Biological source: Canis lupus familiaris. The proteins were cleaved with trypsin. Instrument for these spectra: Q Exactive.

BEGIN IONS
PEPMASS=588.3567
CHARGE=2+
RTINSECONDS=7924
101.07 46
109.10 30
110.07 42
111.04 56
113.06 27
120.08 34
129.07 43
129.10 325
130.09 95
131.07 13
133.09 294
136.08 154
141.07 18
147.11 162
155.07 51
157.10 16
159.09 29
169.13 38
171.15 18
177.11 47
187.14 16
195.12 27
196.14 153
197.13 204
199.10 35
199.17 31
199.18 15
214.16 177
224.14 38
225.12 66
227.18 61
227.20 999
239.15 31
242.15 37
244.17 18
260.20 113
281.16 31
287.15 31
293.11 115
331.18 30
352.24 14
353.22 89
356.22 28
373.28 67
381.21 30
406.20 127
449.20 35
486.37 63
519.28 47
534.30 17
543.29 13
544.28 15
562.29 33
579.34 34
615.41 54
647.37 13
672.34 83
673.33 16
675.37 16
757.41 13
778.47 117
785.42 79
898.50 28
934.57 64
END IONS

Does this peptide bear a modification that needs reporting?
Modifications to report: none.

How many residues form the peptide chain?
The peptide is 10 residues long.

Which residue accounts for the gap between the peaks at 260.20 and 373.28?
They sit 113.08 apart, and that matches leucine or isoleucine (L/I) (residue mass 113.08).

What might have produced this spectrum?
QLGVYELLLK, 99%

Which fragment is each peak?
a1 = 101.07, y1-18 = 129.10, y1-17 = 130.09, immonium Y = 136.08, y1 = 147.11, a2 = 214.16, b2-18 = 224.14, b2-17 = 225.12, b2 = 242.15, y2 = 260.20, b3-18 = 281.16, int ELL = 356.22, y3 = 373.28, b4-17 = 381.21, int YEL = 406.20, int GVYE = 449.20, y4 = 486.37, int YELL = 519.28, b5-18 = 543.29, b5-17 = 544.28, precursor-18^2 = 579.34, y5 = 615.41, b6-18 = 672.34, y6 = 778.47, b7-18 = 785.42, b8-18 = 898.50, y8 = 934.57

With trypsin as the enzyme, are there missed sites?
No.